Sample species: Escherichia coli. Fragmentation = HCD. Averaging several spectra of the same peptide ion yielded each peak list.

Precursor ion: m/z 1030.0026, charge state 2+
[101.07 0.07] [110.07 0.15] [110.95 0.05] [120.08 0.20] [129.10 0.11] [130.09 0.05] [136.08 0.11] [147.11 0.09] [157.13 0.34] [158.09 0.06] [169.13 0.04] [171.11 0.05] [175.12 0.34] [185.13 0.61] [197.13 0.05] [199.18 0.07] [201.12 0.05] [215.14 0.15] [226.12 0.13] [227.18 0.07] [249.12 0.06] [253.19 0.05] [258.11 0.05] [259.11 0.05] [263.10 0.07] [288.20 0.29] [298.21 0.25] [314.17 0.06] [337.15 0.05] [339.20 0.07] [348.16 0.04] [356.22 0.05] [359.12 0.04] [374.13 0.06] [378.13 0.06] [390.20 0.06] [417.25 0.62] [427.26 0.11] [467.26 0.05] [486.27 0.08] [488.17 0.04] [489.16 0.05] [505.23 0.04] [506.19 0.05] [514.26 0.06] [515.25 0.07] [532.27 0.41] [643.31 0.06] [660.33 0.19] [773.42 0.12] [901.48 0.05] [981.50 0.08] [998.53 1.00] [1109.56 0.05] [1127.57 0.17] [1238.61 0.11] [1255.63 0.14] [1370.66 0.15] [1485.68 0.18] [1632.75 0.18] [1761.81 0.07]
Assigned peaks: 101.07 (immonium Q) | 120.08 (immonium F) | 157.13 (a2) | 158.09 (y1-NH3) | 175.12 (y1) | 185.13 (b2) | 199.18 (int(LL-CO)) | 226.12 (int(PQ)) | 227.18 (int(LL)) | 258.11 (int(QE)) | 263.10 (int(FD)) | 288.20 (y2) | 298.21 (b3) | 339.20 (int(PQL)) | 356.22 (int(LLE)) | 359.12 (int(DDQ)) | 378.13 (int(FDD)) | 390.20 (int(LEF)) | 417.25 (y3) | 427.26 (b4) | 467.26 (int(PQLQ)) | 488.17 (int(DDQE)) | 505.23 (int(LEFD)) | 506.19 (int(FDDQ)) | 514.26 (y4-H2O) | 515.25 (y4-NH3) | 532.27 (y4) | 643.31 (y5-NH3) | 660.33 (y5) | 773.42 (y6) | 901.48 (y7) | 981.50 (y8-NH3) | 998.53 (y8) | 1109.56 (y9-H2O) | 1127.57 (y9) | 1238.61 (y10-NH3) | 1255.63 (y10) | 1370.66 (y11) | 1485.68 (y12) | 1632.75 (y13) | 1761.81 (y14)
Peptide call: ALLEFDDQEPQLQN[+0.9840]EIR
Confidence: 99%
Modified residues: deamidation on N14; Theoretical neutral mass: 2057.9906 Da; Intensity explained: 83%; Cleavages seen: 15 of 16; Protein: Phosphoenolpyruvate synthase (ppsA, P23538); Protein positions: 526-542; Protein's organism: Escherichia coli